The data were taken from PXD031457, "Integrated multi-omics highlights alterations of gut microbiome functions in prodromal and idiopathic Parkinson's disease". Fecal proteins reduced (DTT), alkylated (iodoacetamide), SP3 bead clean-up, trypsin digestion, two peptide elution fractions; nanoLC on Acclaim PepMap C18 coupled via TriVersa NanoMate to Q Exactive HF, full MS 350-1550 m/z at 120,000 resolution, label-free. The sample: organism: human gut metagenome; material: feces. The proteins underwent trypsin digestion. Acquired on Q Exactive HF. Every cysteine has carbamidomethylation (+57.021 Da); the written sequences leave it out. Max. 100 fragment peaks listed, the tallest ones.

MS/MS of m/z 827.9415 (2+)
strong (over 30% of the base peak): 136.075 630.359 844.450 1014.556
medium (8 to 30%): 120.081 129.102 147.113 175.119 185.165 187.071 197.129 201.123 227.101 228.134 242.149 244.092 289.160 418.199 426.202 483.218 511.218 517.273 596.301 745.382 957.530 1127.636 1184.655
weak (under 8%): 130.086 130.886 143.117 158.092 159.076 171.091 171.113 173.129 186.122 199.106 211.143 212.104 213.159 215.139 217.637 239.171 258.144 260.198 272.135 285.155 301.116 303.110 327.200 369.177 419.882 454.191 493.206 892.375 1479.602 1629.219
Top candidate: LGGENGIGIVDIVENR
Chance of being right: 98%
Chemical formula: C70H119N21O25
Calculated mass: 1653.8686 Da
Mass error: -0.1 ppm
Neutral mass: 1653.868 Da
Order not fixed by the main ion series: L1-G2, E4-N5
Annotated peaks: 175.119 is y1, 289.160 is y2, 418.199 is y3, 517.273 is y4, 630.359 is y5, 745.382 is y6, 844.450 is y7, 957.530 is y8, 1014.556 is y9, 1127.636 is y10, 1184.655 is y11, 171.113 is b2, 228.134 is b3, 158.092 is y1-NH3, 272.135 is y2-NH3, 454.191 is b5-NH3, 511.218 is b6-NH3, 143.117 is a2, 159.076 is int(GE-CO), 185.165 is int(IV-CO), 187.071 is int(GE), 213.159 is int(IV), 244.092 is int(EN), 285.155 is int(NGI), 301.116 is int(GEN)